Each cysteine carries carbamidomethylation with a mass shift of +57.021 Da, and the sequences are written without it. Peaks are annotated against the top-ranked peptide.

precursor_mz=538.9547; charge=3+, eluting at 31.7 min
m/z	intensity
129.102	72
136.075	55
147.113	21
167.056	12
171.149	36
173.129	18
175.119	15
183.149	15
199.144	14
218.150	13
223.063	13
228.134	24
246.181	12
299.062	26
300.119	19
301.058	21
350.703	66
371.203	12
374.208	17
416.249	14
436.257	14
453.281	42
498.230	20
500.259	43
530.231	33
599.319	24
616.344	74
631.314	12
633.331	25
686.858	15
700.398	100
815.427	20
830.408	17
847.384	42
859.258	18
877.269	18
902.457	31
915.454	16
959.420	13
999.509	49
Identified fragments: {"y1": 147.113, "y6": 700.398, "y6²⁺": 350.703, "y7": 815.427, "y8": 902.457, "y9": 999.509, "y9²⁺": 500.259, "y12²⁺": 686.858, "b4": 453.281, "b5": 616.344, "b8": 915.454, "y1-H2O": 129.102, "b4-NH3": 436.257, "b5-NH3": 599.319, "int(PSD)": 300.119, "int(PIY)": 374.208, "imm. Y": 136.075}
Proposed sequence: KNPIYPSDPNDVKK, probability 99%
Mods: none; Molecular formula: C72H115N19O23; Theoretical neutral mass: 1613.8413 Da; Precursor mass error: +0.6 ppm; Explained intensity: 60%; Bonds covered: 7 of 13; Residues whose order the peaks leave open: K1-N2, P3-I4, P9-K13

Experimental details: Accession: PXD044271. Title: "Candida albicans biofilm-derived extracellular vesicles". Sample: Candida albicans. Biofilm EVs (20 µg protein) lysed in SDS with sonication, TCA precipitated, SP3 bead cleanup, DTT/IAA, Trypsin/Lys-C digestion; nanoLC (PepMap C18) coupled to Q Exactive, data-dependent MS/MS, Mascot search against Swiss-Prot Fungi. Sample details: strain: SC5314; material: biofilm-derived extracellular vesicles; medium: RPMI 1640 with HEPES; time: 48 h biofilm growth. Peptides were generated by digestion with trypsin. Mass spectrometer: Q Exactive HF.